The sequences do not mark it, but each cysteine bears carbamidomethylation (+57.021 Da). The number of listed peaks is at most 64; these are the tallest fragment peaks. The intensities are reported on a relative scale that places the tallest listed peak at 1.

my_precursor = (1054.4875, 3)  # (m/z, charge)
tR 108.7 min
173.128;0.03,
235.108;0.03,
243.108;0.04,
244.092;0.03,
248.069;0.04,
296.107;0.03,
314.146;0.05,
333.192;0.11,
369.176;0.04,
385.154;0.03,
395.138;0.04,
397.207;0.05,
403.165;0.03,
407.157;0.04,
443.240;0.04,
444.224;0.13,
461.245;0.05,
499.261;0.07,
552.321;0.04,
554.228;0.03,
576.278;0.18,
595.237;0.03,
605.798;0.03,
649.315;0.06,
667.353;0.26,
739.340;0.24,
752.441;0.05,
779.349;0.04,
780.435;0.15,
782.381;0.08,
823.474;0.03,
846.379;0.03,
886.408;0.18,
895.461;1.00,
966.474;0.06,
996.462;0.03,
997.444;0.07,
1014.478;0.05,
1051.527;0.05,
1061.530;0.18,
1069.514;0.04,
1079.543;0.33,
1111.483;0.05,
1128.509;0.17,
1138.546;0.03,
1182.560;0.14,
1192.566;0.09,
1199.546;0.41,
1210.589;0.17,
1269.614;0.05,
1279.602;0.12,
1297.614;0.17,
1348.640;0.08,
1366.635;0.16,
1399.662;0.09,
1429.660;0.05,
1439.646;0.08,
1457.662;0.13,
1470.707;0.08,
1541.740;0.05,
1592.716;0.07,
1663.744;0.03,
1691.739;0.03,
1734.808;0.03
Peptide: IDNRPALDPSMSCYAATVANQFYDQWK [99%]
PTMs: only the fixed ones; Molecular formula: C139H205N37O44S2; Calculated monoisotopic mass: 3160.4383 Da; Error: +0.8 ppm; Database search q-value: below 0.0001; Source protein: Uncharacterized protein (g.19874, A0A1B6FZZ3); Residues: 79-105; Order taken from the database: I1-R4, P5-A6, P9-S10, T17-V18, N20-Q21, W26-K27
Marked peaks:
895.461  b8
1199.546  y9
1079.543  b10
667.353  b6
739.340  y5
886.408  y6
1061.530  b10-H2O
576.278  y4
1210.589  b11
1297.614  b12
1128.509  y8
780.435  b7
1457.662  b13
444.224  y3-NH3
1279.602  b12-H2O
333.192  y2
1399.662  y11
1192.566  b11-H2O
1470.707  y12
1439.646  b13-H2O
997.444  y7-NH3
499.261  b4
649.315  b12^2+
1541.740  y13
461.245  y3
397.207  int(PALD)
1111.483  y8-NH3
1429.660  a13
752.441  a7
314.146  int(ANQ)
443.240  y3-H2O
395.138  int(CYA)
243.108  int(NQ)
248.069  int(SC)
407.157  int(YDQ)
244.092  int(DQ)
846.379  b15^2+
996.462  y7-H2O
403.165  int(PSMS)
605.798  b11^2+
235.108  int(YA)
1691.739  b15

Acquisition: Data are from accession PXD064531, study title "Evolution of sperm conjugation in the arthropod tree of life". Sample details: organism: Cuerna striata; material: spermatostyles (pooled from several males); extract: SDS-PAGE gel slice, in-gel tryptic digest; fraction: gel slice 3. The proteins underwent trypsin digestion. Instrument | Orbitrap Fusion Lumos.